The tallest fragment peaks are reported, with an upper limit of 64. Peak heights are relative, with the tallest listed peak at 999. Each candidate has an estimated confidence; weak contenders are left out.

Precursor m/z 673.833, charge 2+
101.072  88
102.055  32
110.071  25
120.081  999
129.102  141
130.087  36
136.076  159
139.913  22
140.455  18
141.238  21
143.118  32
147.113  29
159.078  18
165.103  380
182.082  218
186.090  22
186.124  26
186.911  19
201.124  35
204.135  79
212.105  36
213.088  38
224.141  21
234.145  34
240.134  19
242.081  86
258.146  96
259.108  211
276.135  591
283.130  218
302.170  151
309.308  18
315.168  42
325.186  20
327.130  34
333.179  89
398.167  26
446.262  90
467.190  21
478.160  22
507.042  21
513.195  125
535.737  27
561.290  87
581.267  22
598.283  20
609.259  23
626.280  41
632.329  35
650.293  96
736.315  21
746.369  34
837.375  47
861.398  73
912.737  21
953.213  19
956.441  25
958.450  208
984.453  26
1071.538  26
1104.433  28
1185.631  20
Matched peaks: 120.081 is Imm-F | 276.135 is b2 | 259.108 is b2-NH3 | 958.450 is y8 | 129.102 is y1-H2O | 513.195 is internal PDNAD | 446.262 is y3 | 333.179 is y2 | 101.072 is Imm-Q | 561.290 is y4 | 861.398 is y7 | 315.168 is y2-H2O | 626.280 is internal PDNADL | 213.088 is internal PD | 130.087 is y1-NH3 | 632.329 is y5 | 327.130 is internal PDN | 746.369 is y6 | 147.113 is y1 | 1071.538 is y9 | 398.167 is internal PDNA
Best match: FQLPDNADLE[+57.0215]K
Assignment confidence: 0.75
Runners-up: none in contention

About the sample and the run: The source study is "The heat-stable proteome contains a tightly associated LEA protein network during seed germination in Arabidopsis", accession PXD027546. Sampled organism(s): Arabidopsis thaliana. Heat-stable protein fraction (95 °C, 10 min); filter-aided urea digestion with trypsin/Lys-C; C18 desalting; nanoLC on a PepMap C18 25 cm column with a 120 min gradient; Q Exactive HF, data-dependent top-10 positive-mode acquisition. Sample details: strain: Col-0; genotype: wild type; extract: heat-stable protein fraction. enzyme=trypsin. MS2 spectra: HCD, acquired on Q Exactive HF.